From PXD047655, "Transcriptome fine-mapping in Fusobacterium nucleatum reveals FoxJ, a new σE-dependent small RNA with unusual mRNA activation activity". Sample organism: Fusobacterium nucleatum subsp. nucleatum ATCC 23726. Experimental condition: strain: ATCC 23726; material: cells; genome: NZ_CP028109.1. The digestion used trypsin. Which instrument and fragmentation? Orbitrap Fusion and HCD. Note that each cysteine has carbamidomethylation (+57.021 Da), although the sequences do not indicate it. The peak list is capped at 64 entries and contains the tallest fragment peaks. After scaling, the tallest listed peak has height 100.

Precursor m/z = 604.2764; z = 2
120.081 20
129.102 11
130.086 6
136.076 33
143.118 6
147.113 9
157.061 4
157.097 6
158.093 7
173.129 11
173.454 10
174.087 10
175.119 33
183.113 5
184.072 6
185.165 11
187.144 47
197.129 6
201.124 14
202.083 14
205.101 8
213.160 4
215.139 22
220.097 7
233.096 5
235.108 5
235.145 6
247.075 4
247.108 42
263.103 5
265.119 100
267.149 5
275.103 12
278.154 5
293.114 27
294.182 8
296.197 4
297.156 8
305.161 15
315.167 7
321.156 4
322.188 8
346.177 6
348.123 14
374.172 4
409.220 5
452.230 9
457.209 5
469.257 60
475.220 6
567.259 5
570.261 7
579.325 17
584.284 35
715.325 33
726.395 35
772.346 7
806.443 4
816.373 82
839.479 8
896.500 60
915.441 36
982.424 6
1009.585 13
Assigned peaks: y1 +R (175.119) | y2 +F (322.188) | y3 +F (469.257) | y4 +D (584.284) | y5 +M (715.325) | y6 +T (816.373) | y7 +V (915.441) | b2 +EY (293.114) | y1-NH3 (158.093) | y2-NH3 (305.161) | y3-NH3 (452.230) | y4-NH3 (567.259) | b2-H2O (275.103) | b3-H2O (374.172) | b4-H2O (475.220) | a2 (265.119) | internal VT-CO (173.129) | internal VT-H2O (183.113) | internal VT (201.124) | internal TM-CO (205.101) | internal TM (233.096) | internal DF-CO (235.108) | internal MD (247.075) | internal DF (263.103) | internal TMD (348.123) | immonium F (120.081) | immonium Y (136.076)
Putative IDs:
  EYVTMDFFR: 0.99
Modifications: none
Precursor mass error: +0.2 ppm
Explained intensity: 58%
Bonds covered: 7 of 8
From protein: SnoaL-like polyketide cyclase (HMPREF0397_0535, D5RBF0)
Location: 93-101
Neutral mass: 1206.538 Da
Residues whose order the peaks leave open: E1-Y2